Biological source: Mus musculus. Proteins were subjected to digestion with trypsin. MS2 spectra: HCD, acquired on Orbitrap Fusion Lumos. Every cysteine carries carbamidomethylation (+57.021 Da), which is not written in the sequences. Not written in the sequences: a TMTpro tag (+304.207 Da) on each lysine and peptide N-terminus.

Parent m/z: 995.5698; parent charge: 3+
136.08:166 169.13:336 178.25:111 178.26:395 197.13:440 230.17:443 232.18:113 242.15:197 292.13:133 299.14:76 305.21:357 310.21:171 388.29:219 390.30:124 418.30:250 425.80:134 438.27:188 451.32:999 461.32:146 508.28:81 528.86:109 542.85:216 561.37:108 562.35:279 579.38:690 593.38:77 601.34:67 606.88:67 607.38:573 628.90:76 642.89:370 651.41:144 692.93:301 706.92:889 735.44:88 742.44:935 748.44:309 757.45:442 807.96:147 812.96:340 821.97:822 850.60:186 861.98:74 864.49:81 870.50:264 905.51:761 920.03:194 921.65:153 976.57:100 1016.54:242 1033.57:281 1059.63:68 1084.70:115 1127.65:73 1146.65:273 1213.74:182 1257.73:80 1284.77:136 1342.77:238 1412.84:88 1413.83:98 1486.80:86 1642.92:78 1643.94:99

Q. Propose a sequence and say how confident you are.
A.
  LKAYEAQTEPVLQYYQK | 99%

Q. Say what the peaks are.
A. 451.32 [y1 +K], 579.38 [y2 +Q], 742.44 [y3 +Y], 905.51 [y4 +Y], 1033.57 [y5 +Q], 1146.65 [y6 +L], 1342.77 [y8 +PV], 418.30 [b1 +L], 850.60 [b2 +K], 425.80 [b2²⁺], 921.65 [b3 +A], 461.32 [b3²⁺], 1084.70 [b4 +Y], 542.85 [b4²⁺], 1213.74 [b5 +E], 607.38 [b5²⁺], 1284.77 [b6 +A], 642.89 [b6²⁺], 1412.84 [b7 +Q], 706.92 [b7²⁺], 757.45 [b8²⁺ +T], 1642.92 [b9 +E], 821.97 [b9²⁺], 870.50 [b10²⁺ +P], 920.03 [b11²⁺ +V], 976.57 [b12²⁺ +L], 561.37 [y2-H2O], 562.35 [y2-NH3], 1016.54 [y5-NH3], 748.44 [b8-H2O²⁺], 812.96 [b9-H2O²⁺], 861.98 [b10-NH3²⁺], 390.30 [a1], 169.13 [internal PV-CO], 197.13 [internal PV], 242.15 [internal LQ], 292.13 [internal QY], 310.21 [internal PVL], 438.27 [internal PVLQ], 601.34 [internal PVLQY], 136.08 [imm Y], 305.21 [intact tag], 1413.83 [b7 13C], 1643.94 [b9 13C]

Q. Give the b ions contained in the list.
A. b1, b2, b3, b4, b5, b6, b7, b8, b9, b10, b11 and b12.

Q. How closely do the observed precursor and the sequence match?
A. Compared with the calculated m/z (995.5686), the error amounts to +1.2 ppm.